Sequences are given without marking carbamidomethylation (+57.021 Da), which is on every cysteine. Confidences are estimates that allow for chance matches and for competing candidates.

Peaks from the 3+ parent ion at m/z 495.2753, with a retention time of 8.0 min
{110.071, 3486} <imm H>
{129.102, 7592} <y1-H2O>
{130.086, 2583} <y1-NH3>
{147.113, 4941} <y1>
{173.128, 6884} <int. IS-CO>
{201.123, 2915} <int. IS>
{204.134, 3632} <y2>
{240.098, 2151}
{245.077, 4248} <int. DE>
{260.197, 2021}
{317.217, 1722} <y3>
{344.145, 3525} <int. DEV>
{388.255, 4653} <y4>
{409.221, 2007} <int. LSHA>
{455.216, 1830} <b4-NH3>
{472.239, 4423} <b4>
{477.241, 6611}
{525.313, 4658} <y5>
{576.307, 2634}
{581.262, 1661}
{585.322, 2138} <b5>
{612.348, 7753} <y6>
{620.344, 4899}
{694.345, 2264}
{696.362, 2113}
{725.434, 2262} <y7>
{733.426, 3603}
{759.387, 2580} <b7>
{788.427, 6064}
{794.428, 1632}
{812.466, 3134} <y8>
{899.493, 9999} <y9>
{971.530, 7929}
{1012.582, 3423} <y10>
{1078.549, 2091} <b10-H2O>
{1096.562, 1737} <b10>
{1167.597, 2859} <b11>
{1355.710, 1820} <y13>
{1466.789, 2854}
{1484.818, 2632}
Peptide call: KDEVISSLSHAIGK
Confidence in the match: 99%
Modifications: none
Chemical formula: C64H110N18O22
Calculated mass: 1482.8042 Da
Precursor error: -0.1 ppm
Observed mass: 1482.804 Da
Order not shown by the fragments: D2-V4

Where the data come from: Experimental condition: material: cells. The sample was digested using trypsin. MS/MS acquired on Orbitrap Fusion Lumos.